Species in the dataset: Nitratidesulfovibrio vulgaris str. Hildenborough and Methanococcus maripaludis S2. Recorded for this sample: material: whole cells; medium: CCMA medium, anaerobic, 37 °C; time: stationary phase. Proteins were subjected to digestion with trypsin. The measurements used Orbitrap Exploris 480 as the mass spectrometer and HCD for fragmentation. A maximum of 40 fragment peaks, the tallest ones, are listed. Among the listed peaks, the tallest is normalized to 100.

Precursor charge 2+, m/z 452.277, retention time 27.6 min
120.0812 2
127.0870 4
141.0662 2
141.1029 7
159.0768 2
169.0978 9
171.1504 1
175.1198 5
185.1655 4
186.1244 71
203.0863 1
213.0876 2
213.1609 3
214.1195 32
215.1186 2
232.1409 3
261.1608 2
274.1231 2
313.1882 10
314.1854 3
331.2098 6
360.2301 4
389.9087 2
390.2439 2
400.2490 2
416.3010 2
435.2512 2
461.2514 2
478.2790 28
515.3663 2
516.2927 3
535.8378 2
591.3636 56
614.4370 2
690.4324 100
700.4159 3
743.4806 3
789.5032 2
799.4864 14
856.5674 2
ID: NVVLFVGR (confidence 99%)
Modifications: none | Molecular formula: C42H70N12O10 | Theoretical neutral mass: 902.5338 Da | Backbone bonds with an ion: 7 of 7 | From protein: LUD domain-containing protein (DVU_2138, Q72A59) | Taxon: Nitratidesulfovibrio vulgaris | Precursor neutral mass: 902.539 Da | Order not fixed by the main ion series: none
Annotation: 175.12: y1 +R | 232.14: y2 +G | 331.21: y3 +V | 478.28: y4 +F | 591.36: y5 +L | 690.43: y6 +V | 789.50: y7 +V | 214.12: b2 +NV | 313.19: b3 +V | 314.19: y3-NH3 | 461.25: y4-NH3 | 186.12: a2 | 185.17: VL-CO internal | 213.16: VL internal | 261.16: LF internal | 360.23: VLF internal | 120.08: immonium F